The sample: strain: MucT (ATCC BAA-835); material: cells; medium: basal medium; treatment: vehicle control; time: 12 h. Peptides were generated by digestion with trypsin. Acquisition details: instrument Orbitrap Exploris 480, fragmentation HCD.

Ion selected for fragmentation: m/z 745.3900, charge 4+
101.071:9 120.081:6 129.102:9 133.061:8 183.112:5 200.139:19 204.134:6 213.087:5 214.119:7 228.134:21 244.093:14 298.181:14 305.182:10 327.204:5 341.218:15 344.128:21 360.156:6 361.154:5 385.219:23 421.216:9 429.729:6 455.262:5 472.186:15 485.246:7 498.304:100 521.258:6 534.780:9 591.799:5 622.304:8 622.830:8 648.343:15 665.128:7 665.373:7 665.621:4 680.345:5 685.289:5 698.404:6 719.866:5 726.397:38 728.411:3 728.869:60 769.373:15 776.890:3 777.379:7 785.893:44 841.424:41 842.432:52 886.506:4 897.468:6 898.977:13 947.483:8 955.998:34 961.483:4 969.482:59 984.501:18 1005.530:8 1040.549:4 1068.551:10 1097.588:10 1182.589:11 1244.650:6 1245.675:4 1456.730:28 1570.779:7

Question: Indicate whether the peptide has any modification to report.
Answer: Nope.

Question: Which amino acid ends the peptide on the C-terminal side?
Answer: Lysine (K)

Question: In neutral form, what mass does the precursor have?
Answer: From (m/z − 1.00728) × 4 we get 2977.531 Da.

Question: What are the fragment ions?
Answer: 498.304 b(4) | 728.869 y(13)^2+ | 969.482 b(8) | 842.432 y(15)^2+ | 785.893 y(14)^2+ | 841.424 b(7) | 726.397 b(6) | 955.998 y(17)^2+ | 1456.730 y(13) | 385.219 b(3) | 228.134 internal QV | 344.128 internal PMD | 200.139 internal QV-28 | 984.501 y(9) | 648.343 b(11)^2+ | 472.186 internal PMDQ | 769.373 y(7) | 341.218 internal NLL | 298.181 b(5)^2+ | 244.093 internal DQ | 898.977 y(16)^2+ | 1182.589 b(10) | 1068.551 b(9) | 305.182 y(3) | 1097.588 y(10) | 534.780 b(9)^2+ | 101.071 immonium Q | 421.216 b(7)^2+ | 129.102 y(1)-18 | 1005.530 y(18)^2+ | 622.830 y(11)^2+ | 622.304 y(6) | 947.483 y(17)-17^2+ | 1570.779 y(14) | 485.246 b(8)^2+ | 777.379 y(14)-17^2+ | 214.119 internal VN | 120.081 immonium F | 1244.650 y(11) | 521.258 y(5) | 897.468 y(8) | 204.134 y(2) | 698.404 a(6) | 360.156 internal PDF | 455.262 internal QVNL | 591.799 b(10)^2+ | 327.204 internal VNL | 719.866 y(13)-18^2+ | 680.345 y(12)^2+ | 213.087 internal PD | 1040.549 a(9) | 776.890 y(14)-18^2+

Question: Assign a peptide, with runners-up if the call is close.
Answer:
1. RLDIPMDQVNLLNPDFLSKFTSETGK [99%]

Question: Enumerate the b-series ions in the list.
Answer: b3, b4, b5, b6, b7, b8, b9, b10 and b11.

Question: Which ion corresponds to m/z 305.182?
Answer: For m/z 305.182, the assignment is y(3): the last 3 residues (TGK), charge 1+.

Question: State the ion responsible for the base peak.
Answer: The peak at m/z 498.304 is the ion b(4), which here means the first 4 residues (RLDI), charge 1+.

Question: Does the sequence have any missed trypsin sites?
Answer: The number of missed sites is 2: after R1 and K19.